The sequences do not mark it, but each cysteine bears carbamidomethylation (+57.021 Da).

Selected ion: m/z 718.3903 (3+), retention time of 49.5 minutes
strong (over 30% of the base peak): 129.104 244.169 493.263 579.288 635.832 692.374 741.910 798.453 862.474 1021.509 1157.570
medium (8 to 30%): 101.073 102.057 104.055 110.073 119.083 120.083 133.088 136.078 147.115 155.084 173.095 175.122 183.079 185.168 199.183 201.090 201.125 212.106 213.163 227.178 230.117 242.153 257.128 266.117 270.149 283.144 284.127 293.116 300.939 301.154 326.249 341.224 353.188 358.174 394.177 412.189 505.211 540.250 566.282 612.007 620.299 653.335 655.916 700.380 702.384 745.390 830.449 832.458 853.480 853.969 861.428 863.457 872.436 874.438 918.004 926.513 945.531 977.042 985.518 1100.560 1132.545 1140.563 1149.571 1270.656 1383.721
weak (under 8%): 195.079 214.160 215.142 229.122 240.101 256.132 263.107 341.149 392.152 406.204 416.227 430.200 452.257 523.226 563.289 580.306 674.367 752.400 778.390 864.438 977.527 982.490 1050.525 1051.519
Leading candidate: EATQQLVLIGDLGDRGENPK
ID confidence: firm
PTMs: none
Precursor error: +17.0 ppm
Share of listed intensity explained: 62%
Backbone bonds with an ion: 13 of 19
Residues the ladder does not order: E1-A2, G10-D11, G13-D14, R15-N18
Explained peaks: 147.12 -> y1+, 244.17 -> y2+, 700.38 -> y6+, 872.44 -> y8+, 985.52 -> y9+, 493.26 -> y9++, 1157.57 -> y11+, 579.29 -> y11++, 1270.66 -> y12+, 635.83 -> y12++, 692.37 -> y13++, 741.91 -> y14++, 798.45 -> y15++, 926.51 -> y17++, 977.04 -> y18++, 201.09 -> b2+, 430.20 -> b4+, 129.10 -> y1-H2O+, 853.48 -> y16-H2O++, 853.97 -> y16-NH3++, 918.00 -> y17-NH3++, 183.08 -> b2-H2O+, 284.13 -> b3-H2O+, 412.19 -> b4-H2O+, 540.25 -> b5-H2O+, 653.34 -> b6-H2O+, 752.40 -> b7-H2O+, 102.06 -> a1+, 173.10 -> a2+, 185.17 -> internal-LV-CO, 199.18 -> internal-LI-CO, 201.13 -> internal-DL-CO, 212.11 -> internal-NP, 213.16 -> internal-LV, 214.16 -> internal-QL-CO, 227.18 -> internal-LI, 229.12 -> internal-DL, 230.12 -> internal-TQ, 242.15 -> internal-QL, 257.13 -> internal-QQ, 283.14 -> internal-ATQ-H2O, 301.15 -> internal-ATQ, 326.25 -> internal-LVL, 341.15 -> internal-ENP, 341.22 -> internal-QLV, 101.07 -> Q immonium

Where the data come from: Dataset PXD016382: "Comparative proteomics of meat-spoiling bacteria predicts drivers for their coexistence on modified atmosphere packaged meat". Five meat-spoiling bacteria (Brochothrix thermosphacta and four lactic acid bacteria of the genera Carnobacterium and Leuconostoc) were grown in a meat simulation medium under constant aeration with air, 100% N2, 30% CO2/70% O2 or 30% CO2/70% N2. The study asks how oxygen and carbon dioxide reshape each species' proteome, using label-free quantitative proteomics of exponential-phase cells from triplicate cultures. Sample details: material: bacterial cells; medium: meat simulation medium; time: exponential growth phase. Digestion was done with trypsin. Instrument: Q Exactive HF-X, HCD.